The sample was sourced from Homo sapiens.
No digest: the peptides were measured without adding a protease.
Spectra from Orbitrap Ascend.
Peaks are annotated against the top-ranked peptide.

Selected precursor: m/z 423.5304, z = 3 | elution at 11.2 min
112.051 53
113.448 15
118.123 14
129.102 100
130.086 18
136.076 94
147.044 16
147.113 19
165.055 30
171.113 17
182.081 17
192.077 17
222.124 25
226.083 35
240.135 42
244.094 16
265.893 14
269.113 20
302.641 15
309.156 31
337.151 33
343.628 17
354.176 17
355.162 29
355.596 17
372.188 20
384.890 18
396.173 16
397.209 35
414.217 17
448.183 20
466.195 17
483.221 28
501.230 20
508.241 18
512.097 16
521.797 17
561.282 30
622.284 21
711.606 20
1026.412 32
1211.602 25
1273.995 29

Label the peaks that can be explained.
- 182.081: y(1)
- 269.113: y(2)
- 397.209: y(3)
- 372.188: b(3)
- 501.230: b(4)
- 508.241: y(4)-NH3
- 622.284: y(5)-NH3
- 240.135: b(2)-H2O
- 354.176: b(3)-H2O
- 355.162: b(3)-NH3
- 483.221: b(4)-H2O
- 136.076: immonium Y

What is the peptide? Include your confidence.
KENEENQKSY
Confidence in the match: 0.99

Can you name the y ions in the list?
y1, y2 and y3.

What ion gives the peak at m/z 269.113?
The ion y(2) gives the peak at m/z 269.113; it corresponds to the last 2 residues (SY), charge 1+.

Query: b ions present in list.
b3 and b4.